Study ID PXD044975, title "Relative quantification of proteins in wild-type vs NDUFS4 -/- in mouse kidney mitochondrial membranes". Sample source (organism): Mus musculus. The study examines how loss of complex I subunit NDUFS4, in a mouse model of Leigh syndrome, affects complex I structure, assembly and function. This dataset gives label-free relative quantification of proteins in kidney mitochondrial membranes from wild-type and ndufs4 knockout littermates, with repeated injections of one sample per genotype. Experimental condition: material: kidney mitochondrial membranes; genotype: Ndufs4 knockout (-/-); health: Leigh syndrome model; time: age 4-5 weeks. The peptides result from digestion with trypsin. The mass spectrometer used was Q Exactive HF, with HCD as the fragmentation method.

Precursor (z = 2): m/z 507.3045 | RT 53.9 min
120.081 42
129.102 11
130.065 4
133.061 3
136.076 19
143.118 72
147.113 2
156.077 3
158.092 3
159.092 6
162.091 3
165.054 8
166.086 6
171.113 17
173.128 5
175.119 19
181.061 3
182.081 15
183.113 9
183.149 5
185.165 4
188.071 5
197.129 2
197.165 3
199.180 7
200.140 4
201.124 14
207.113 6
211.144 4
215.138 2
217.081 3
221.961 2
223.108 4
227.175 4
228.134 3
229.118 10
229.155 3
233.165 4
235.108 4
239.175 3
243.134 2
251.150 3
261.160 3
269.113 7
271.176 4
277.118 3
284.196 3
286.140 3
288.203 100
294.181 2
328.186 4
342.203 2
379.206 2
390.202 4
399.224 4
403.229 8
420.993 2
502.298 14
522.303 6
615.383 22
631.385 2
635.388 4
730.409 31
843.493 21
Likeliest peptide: GILDIVDIR
Certainty: secure
PTMs: none
Monoisotopic mass: 1012.5917 Da
Precursor mass error: +2.7 ppm
Intensity explained: 60%
Backbone bonds with an ion: 7 of 8
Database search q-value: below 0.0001
Protein: Peroxisomal succinyl-coenzyme A thioesterase (Acot4, Q8BWN8)
Residues: 288-296
Organism: Mus musculus
Peptide ends: one end was not made by the enzyme
Order taken from the database: G1-I2
Annotation: 175.119 y1 | 288.203 y2 | 403.229 y3 | 502.298 y4 | 615.383 y5 | 730.409 y6 | 843.493 y7 | 171.113 b2 | 284.196 b3 | 399.224 b4 | 158.092 y1-NH3 | 271.176 y2-NH3 | 143.118 a2 | 199.180 internal IL-CO | 201.124 internal LD-CO | 227.175 internal IL | 229.118 internal LD | 328.186 internal DIV | 342.203 internal ILD